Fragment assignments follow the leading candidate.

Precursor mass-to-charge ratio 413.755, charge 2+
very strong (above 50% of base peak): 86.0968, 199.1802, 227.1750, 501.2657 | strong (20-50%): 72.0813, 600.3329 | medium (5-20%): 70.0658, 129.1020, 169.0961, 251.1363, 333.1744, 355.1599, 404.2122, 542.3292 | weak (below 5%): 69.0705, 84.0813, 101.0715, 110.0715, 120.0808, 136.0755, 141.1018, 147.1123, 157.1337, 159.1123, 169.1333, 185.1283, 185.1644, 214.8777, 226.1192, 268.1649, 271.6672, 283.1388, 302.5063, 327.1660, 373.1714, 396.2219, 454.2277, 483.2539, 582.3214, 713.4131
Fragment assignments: y1 at 147.1123, y3 at 333.1744, y4 at 404.2122, y5 at 501.2657, y5++ at 251.1363, y6 at 600.3329, y7 at 713.4131, b2 at 227.1750, y1-H2O at 129.1020, y5-H2O at 483.2539, y6-H2O at 582.3214, a2 at 199.1802, internal PA-CO at 141.1018, internal PA at 169.0961, internal PAG at 226.1192, internal VPA at 268.1649, internal PAGE at 355.1599, imm P at 70.0658, imm V at 72.0813, imm K-NH3 at 84.0813, imm L/I at 86.0968
Leading candidate: ILVPAGEK, firm
Modifications: none
Chemical formula: C38H67N9O11
Bond coverage: 6 of 7
Protein match: Acetyltransferase component of pyruvate dehydrogenase complex (100122952, A0A7M7QK68)
Position in protein: 125-132
Organism: Nasonia vitripennis
Precursor neutral mass: 825.495 Da
Order not fixed by the main ion series: G6-E7

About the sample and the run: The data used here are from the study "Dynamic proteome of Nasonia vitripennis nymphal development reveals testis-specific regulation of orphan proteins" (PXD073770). Organism(s): Nasonia vitripennis. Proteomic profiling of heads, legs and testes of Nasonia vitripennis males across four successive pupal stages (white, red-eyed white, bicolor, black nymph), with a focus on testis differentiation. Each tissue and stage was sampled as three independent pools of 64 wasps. Digestion protease: trypsin. What were the spectra measured on? Q Exactive HF.